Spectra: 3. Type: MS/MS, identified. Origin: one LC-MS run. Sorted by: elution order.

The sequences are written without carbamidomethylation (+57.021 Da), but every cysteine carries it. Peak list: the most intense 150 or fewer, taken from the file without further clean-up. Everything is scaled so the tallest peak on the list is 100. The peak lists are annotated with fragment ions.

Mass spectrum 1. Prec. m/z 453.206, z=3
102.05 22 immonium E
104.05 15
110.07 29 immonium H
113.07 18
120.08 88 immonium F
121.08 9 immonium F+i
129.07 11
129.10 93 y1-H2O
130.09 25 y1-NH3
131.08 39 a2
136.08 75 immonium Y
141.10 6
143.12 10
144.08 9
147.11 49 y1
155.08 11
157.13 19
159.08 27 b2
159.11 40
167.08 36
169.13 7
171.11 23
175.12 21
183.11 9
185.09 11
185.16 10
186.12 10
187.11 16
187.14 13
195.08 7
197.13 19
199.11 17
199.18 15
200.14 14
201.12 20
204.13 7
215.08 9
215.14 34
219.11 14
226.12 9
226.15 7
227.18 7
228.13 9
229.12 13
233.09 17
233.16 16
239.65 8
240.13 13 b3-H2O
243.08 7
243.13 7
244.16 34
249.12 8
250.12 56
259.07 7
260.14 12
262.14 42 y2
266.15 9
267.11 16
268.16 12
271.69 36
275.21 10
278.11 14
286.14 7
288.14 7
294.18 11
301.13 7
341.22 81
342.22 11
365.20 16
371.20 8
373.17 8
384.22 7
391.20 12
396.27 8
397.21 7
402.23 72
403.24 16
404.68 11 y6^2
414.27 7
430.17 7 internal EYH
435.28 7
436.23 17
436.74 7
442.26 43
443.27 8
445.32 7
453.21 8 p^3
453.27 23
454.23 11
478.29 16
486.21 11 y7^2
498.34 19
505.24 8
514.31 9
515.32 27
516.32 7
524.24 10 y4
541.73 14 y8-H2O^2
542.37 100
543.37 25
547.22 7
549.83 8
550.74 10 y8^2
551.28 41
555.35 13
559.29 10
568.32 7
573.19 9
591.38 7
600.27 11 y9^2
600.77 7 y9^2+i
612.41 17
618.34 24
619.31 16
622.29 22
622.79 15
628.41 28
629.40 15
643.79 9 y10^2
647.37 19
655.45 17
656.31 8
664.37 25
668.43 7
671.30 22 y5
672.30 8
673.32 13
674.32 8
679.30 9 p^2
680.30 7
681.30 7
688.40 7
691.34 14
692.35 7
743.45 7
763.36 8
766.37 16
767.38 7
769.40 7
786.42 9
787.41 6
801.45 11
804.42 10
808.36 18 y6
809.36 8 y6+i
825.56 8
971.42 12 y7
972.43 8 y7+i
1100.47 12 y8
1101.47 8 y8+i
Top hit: ASVEYHFFDDK
Est. probability: 0.99
Share of listed intensity explained: 28% | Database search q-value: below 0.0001

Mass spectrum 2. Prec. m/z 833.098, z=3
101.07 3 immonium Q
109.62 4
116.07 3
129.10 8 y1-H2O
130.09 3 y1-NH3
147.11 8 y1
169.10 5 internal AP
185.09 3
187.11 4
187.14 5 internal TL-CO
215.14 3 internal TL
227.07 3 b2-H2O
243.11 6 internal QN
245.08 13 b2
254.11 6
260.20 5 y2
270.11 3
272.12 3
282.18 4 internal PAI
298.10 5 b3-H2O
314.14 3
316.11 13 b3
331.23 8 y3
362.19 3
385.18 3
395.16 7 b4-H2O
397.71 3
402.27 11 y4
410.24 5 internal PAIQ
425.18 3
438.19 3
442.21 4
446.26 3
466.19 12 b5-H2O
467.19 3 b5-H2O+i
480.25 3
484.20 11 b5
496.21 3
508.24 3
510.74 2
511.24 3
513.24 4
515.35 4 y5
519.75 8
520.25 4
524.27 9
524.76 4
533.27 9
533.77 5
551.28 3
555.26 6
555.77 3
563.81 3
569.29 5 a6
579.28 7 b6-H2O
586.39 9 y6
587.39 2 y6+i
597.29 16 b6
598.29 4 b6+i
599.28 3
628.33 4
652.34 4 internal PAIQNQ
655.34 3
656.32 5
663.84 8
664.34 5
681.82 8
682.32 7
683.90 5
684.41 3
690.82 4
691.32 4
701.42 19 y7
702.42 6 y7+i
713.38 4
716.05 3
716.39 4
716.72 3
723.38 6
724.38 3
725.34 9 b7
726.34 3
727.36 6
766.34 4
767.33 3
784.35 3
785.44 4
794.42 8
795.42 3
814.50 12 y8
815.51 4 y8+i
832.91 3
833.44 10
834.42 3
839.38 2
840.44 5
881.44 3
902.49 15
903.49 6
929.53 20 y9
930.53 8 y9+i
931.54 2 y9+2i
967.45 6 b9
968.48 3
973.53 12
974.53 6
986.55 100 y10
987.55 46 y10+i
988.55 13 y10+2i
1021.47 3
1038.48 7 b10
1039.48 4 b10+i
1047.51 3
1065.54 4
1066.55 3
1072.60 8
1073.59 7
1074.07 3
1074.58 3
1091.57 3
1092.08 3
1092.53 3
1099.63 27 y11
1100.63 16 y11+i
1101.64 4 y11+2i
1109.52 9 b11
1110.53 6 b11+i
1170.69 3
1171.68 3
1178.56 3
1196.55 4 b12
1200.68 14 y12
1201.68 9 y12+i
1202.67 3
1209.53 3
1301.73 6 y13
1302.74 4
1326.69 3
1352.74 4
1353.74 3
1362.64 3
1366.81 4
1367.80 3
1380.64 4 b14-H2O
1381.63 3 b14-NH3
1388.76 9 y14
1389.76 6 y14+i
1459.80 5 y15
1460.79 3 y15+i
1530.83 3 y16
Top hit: EDAPAIQNQAASTTLGDIDALAALK
Est. probability: 0.99
Share of listed intensity explained: 60% | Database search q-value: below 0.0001
Likely co-fragmented peptide: KLANQLGCQLEAVVAGTNLAGIEK (3+), giving y4 at 446.26, y9 at 902.49, y10 at 973.53, y11 at 1072.60

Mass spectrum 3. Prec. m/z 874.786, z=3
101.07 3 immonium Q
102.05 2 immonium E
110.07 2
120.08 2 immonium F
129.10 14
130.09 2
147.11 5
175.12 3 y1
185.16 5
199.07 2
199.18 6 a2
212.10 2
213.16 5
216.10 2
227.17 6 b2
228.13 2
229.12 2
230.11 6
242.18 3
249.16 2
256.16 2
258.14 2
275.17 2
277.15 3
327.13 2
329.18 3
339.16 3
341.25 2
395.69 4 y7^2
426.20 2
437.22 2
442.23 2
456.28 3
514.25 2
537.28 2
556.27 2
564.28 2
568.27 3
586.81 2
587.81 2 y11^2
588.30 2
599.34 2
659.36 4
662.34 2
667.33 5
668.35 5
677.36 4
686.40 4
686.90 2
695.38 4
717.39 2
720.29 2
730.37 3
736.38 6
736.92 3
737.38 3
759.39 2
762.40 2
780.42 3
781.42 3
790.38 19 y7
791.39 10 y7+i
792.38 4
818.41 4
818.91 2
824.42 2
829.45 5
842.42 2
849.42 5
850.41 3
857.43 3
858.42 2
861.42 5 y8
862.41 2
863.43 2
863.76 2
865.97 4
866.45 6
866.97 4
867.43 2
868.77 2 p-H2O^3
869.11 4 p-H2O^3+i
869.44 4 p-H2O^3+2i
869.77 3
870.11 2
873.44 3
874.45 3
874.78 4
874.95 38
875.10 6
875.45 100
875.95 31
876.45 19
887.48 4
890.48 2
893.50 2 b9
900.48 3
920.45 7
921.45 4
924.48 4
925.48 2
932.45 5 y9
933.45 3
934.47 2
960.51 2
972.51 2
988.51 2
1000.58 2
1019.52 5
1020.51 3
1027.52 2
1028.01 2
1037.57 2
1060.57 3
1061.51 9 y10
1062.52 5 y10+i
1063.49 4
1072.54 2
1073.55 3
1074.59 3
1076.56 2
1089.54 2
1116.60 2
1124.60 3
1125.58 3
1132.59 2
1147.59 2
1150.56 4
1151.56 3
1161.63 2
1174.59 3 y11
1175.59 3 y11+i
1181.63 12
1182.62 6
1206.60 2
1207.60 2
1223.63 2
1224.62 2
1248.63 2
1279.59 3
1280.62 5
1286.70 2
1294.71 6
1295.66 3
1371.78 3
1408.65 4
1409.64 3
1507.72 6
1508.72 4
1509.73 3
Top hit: LIPNDVAAVLAEQNIEAAPGQFGER
Est. probability: 0.90
Share of listed intensity explained: 14% | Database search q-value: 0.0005
Likely co-fragmented peptide: IKVEEMVAGDIGCTVK (2+), giving y1 at 147.11, b2 at 242.18, b3 at 341.25, y5 at 564.28, y6 at 677.36, b7 at 829.45, y8 at 849.42, b8 at 900.48, y9 at 920.45, y10 at 1019.52, y11 at 1150.56, y12 at 1279.59, y14 at 1507.72

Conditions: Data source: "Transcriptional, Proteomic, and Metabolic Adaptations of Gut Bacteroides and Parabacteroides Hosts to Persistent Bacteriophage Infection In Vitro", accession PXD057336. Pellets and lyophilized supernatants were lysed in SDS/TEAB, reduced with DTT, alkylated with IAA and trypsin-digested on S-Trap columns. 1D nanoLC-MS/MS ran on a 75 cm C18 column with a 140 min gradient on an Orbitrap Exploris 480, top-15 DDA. The digest was prepared with trypsin. Data were collected with HCD fragmentation on Orbitrap Exploris 480.